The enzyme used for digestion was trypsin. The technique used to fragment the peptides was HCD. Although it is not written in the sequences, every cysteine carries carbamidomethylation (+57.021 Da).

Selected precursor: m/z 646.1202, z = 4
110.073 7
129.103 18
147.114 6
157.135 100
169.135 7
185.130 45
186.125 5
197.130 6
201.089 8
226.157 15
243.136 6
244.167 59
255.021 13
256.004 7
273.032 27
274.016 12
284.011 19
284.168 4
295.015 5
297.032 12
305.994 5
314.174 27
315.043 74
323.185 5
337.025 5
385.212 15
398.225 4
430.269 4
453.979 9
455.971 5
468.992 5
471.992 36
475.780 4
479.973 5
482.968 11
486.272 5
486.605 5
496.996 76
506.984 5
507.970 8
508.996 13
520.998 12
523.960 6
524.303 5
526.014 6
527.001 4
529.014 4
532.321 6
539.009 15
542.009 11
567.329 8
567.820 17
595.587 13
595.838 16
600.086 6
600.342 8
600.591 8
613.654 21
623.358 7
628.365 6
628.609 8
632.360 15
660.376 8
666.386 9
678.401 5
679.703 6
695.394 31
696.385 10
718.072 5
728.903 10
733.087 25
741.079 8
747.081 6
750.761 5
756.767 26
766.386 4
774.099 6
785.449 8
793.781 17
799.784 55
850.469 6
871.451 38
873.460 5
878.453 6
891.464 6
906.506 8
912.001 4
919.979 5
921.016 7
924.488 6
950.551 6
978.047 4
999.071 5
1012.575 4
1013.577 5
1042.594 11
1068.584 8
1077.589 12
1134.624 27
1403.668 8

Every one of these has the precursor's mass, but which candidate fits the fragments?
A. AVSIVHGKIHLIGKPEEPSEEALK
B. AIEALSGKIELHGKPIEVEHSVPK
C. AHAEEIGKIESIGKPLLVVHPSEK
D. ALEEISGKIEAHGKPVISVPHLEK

Option B.

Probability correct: 99%
Peak identities: 147.114 = y1; 244.167 = y2; 430.269 = y4; 567.329 = y5; 284.168 = y5++; 398.225 = y7++; 924.488 = y8; 1134.624 = y10; 567.820 = y10++; 728.903 = y13++; 486.272 = y13+++; 785.449 = y14++; 906.506 = y16++; 999.071 = y18++; 666.386 = y18+++; 1042.594 = y19++; 695.394 = y19+++; 733.087 = y20+++; 756.767 = y21+++; 799.784 = y22+++; 600.086 = y22++++; 185.130 = b2; 314.174 = b3; 385.212 = b4; 1012.575 = b10; 660.376 = b13++; 718.072 = b20+++; 747.081 = b21+++; 129.103 = y1-H2O; 226.157 = y2-H2O; 157.135 = a2; 169.135 = internal-VP-CO; 186.125 = internal-GK; 197.130 = internal-VP; 201.089 = internal-EA; 243.136 = internal-IE; 323.185 = internal-HGK; 110.073 = imm. H; 486.605 = y13+++ M+1; 600.342 = y22++++ M+1; 600.591 = y22++++ M+2; 1013.577 = b10 M+1